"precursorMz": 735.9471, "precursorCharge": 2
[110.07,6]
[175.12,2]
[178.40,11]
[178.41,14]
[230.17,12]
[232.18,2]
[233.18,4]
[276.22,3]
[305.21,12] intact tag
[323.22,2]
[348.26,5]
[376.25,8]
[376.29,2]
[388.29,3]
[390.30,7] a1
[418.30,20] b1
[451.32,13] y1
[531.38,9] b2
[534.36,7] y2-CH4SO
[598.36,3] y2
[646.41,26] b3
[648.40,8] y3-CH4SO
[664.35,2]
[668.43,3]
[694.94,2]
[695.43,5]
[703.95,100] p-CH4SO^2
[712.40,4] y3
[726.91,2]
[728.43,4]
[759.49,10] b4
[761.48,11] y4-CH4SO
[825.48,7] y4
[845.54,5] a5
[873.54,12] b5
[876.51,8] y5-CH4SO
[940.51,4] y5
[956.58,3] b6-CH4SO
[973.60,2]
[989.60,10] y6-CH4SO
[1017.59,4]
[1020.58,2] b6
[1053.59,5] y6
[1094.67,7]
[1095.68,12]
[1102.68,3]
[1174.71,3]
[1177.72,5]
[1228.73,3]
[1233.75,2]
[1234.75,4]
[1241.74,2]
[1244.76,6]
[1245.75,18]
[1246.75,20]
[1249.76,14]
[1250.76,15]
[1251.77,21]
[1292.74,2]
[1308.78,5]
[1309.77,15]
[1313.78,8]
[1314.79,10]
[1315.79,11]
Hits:
* [+304.2071]-LLDLNM[+15.9949]K[+304.2071], probability 0.99
Modifications: a TMTpro tag on the N-terminus, oxidation on M6 and a TMTpro tag on K7
Elemental formula: C53[13C]14H117N11[15N]4O18S
Calculated monoisotopic mass: 1469.8773 Da
Matched intensity: 50%
Bond coverage: 6 of 6
Observed mass: 1469.880 Da
Residues the ladder does not order: none

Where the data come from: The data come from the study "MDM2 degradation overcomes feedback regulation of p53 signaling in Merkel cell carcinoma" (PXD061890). The sample comes from Homo sapiens. Proteins were cut into peptides with trypsin. Instrument used: Orbitrap Fusion Lumos. Fragmentation used: HCD.